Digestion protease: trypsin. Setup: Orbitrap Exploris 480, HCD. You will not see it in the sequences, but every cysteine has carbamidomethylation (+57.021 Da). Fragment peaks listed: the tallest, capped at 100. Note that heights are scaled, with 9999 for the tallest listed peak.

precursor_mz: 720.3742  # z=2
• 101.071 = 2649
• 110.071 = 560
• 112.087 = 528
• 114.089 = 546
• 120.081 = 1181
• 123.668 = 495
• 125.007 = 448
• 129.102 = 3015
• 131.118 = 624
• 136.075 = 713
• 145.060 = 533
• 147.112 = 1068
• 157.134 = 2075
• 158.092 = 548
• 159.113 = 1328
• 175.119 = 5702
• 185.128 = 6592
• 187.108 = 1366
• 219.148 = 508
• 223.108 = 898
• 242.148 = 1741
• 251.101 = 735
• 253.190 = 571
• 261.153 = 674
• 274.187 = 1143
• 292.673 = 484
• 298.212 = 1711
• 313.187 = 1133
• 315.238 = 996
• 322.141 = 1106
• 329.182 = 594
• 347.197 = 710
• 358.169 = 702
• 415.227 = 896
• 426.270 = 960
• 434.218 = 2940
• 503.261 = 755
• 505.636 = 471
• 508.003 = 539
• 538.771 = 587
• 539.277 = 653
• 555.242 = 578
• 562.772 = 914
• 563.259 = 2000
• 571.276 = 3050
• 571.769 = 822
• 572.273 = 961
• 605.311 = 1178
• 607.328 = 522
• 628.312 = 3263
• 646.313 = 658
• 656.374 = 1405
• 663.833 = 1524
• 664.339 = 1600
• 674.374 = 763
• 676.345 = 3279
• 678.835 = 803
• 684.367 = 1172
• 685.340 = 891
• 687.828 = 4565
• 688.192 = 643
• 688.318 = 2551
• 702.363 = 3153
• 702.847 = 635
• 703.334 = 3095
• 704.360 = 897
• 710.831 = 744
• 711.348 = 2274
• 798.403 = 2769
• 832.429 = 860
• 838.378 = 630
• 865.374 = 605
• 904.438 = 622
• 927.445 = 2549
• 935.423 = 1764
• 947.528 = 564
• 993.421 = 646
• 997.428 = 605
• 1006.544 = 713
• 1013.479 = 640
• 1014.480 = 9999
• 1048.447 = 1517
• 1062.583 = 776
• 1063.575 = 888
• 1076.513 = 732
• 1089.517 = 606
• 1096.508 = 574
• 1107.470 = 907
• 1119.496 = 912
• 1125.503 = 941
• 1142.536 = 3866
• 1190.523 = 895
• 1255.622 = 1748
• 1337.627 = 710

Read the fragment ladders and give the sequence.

Neutral precursor mass: 1438.734 Da, from m/z 720.3742 at charge 2+.

Take water plus a proton (19.018) as the start and read the y series from the C-terminus:
y1 175.119: +156.101 = R
y2 274.187: +99.068 = V
y3 434.218: +160.031 = C(+57.02)
y4 571.276: +137.058 = H
y5 684.367: +113.091 = L/I
y6 798.403: +114.036 = N
y7 927.445: +129.042 = E
y8 1014.480: +87.035 = S
y9 1142.536: +128.056 = Q
y10 1255.622: +113.086 = L/I
Difference between MH+ and the last y ion: 184.12 = a mass that would fit A + L/I

Reading the b ions from the N-terminus, with a proton (1.007) as the start:
b2 185.128: +184.121 = a mass that would fit A + L/I
b3 298.212: +113.084 = L/I
b4 426.270: +128.058 = Q

Reading, N- to C-terminus: <gap 184.121>LQSENLHCVR (unresolved stretches are given as masses). Leu and Ile weigh the same, so both are written L.

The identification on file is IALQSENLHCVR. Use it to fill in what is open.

The gap of 184.121 is IA, calculated 184.121.
The peptide's calculated mass is 1438.735 Da.

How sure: 99%
Peak labels: imm. Q at 101.071, imm. H at 110.071, imm. R-NH3 at 112.087, a2 at 157.134, y1-NH3 at 158.092, y1 at 175.119, b2 at 185.128, int. LQ at 242.148, y2 at 274.187, b3 at 298.212, int. ALQ at 313.187, int. LQS at 329.182, b4 at 426.270, y3 at 434.218, y9-H2O++ at 562.772, y9-NH3++ at 563.259, y4 at 571.276, y9++ at 571.769, y9++ 13C at 572.273, y10++ at 628.312, y11++ at 663.833, y11++ 13C at 664.339, y5 at 684.367, y6 at 798.403, y7 at 927.445, y8 at 1014.480, y9-NH3 at 1125.503, y9 at 1142.536, y10 at 1255.622